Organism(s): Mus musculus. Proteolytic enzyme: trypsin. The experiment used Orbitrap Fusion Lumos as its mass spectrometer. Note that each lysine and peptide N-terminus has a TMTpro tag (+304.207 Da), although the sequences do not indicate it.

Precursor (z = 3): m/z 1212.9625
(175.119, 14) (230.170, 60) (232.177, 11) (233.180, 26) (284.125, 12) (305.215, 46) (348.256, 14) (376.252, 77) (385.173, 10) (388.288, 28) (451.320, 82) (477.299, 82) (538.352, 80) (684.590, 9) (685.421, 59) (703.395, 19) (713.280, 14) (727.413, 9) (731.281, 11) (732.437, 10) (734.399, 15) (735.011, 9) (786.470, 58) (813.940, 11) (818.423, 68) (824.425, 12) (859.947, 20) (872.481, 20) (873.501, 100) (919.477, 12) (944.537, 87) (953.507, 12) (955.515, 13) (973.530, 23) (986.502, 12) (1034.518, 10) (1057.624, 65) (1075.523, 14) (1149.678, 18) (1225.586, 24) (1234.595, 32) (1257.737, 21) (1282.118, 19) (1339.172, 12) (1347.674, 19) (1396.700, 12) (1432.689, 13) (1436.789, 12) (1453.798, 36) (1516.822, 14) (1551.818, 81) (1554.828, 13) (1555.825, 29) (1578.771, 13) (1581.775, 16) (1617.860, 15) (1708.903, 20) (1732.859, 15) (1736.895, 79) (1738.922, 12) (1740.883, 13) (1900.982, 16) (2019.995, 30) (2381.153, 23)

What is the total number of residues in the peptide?
Peptide length = 27 residues.

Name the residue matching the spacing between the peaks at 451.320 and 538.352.
Here the gap is 87.032, a match for serine (S) with its residue mass of 87.032.

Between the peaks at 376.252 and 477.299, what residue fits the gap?
Gap of 101.047 observed, consistent with residue mass 101.048 for threonine (T).

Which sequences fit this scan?
1. ATPEDKGEDGQPADTGSDSILASTFSK [0.99]

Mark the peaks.
- 451.320: y1
- 538.352: y2
- 685.421: y3
- 786.470: y4
- 873.501: y5
- 944.537: y6
- 1057.624: y7
- 1257.737: y9
- 1516.822: y12
- 1617.860: y13
- 1900.982: y16
- 376.252: b1
- 477.299: b2
- 703.395: b4
- 818.423: b5
- 1436.789: b8
- 1551.818: b9
- 1736.895: b11
- 2019.995: b14
- 859.947: b11-18^2
- 1225.586: b19-17^2
- 1282.118: b20-17^2
- 348.256: a1
- 1708.903: a11
- 284.125: int PAD
- 385.173: int PADT
- 734.399: int EDKG
- 305.215: whole tag